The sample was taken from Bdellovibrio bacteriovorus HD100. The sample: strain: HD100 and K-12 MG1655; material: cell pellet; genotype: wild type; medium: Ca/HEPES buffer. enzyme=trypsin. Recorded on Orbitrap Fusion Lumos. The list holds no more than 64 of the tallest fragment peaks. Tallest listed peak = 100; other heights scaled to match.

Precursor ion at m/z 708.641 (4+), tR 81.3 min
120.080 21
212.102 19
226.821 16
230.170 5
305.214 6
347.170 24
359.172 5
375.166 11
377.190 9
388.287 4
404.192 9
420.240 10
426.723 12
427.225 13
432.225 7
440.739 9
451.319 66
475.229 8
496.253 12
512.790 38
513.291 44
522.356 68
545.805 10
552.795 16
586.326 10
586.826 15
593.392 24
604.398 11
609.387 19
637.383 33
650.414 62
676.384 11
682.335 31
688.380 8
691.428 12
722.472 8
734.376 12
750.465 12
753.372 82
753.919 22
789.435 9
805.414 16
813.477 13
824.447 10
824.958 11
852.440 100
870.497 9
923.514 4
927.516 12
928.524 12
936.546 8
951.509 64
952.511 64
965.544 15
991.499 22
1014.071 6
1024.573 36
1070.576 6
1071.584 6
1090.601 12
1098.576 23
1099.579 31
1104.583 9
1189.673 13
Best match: [TMTpro]-WNEAPPALAAPALNLNEEVRPVR (probable)
Mods: a TMTpro tag on the N-terminus
Explained intensity: 10%
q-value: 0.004
Taxon: Bdellovibrio bacteriovorus
Residues the ladder does not order: W1-E3, P6-L8, P11-R23
What each peak is:
305.214	cleaved tag
609.387	y(5)-NH3
676.384	y(19)³⁺
734.376	b(3)
753.919	y(13)²⁺
789.435	y(14)²⁺
805.414	b(4)
824.958	y(15)²⁺
965.544	y(18)²⁺
1014.071	y(19)²⁺
Another precursor seems to contribute: [TMTpro]-DFDAVVFPGGYGAAK[TMTpro]/3 at m/z 708.05, with y(1) 451.319, y(2) 522.356, y(3) 593.392, y(4) 650.414, b(3) 682.335, b(4) 753.372, y(5) 813.477, b(5) 852.440, y(6) 870.497, y(7) 927.516, b(6) 951.509, y(8) 1024.573, b(7) 1098.576